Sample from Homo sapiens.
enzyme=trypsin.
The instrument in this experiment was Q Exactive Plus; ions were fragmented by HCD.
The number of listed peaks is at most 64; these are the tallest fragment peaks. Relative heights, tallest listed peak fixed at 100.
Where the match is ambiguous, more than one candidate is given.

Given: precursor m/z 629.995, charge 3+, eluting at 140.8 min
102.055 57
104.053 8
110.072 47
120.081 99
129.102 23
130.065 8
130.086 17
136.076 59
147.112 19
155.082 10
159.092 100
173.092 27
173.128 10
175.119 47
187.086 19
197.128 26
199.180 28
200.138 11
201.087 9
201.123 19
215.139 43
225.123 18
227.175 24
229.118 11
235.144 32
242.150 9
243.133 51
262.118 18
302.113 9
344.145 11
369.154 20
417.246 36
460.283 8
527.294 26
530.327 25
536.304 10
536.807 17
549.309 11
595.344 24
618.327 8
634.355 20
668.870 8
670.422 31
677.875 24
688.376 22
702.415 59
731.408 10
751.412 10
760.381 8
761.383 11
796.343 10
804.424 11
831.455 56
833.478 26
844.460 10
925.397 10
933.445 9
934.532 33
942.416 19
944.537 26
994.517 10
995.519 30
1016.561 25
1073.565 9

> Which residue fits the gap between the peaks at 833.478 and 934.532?
Taking the difference yields 101.054, in agreement with threonine (T), residue mass 101.048.

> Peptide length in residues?
Peptide length = 16 residues.

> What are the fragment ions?
175.119 (y1) | 460.283 (y4) | 670.422 (y6) | 833.478 (y7) | 417.246 (y7++) | 934.532 (y8) | 536.304 (y9++) | 634.355 (y11++) | 677.875 (y12++) | 751.412 (y13++) | 844.460 (y14++) | 201.087 (b2) | 527.294 (y9-H2O++) | 668.870 (y12-H2O++) | 369.154 (b3-H2O) | 102.055 (a1) | 173.092 (a2) | 197.128 (internal PV) | 199.180 (internal LL-CO) | 227.175 (internal LL) | 110.072 (immonium H) | 120.081 (immonium F) | 136.076 (immonium Y) | 159.092 (immonium W)

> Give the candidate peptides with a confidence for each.
EAWFSPVHTYPLLATR
How sure: very high, 99%

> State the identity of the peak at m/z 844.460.
m/z 844.460, ion y14++, the last 14 residues (WFSPVHTYPLLATR), charge 2+.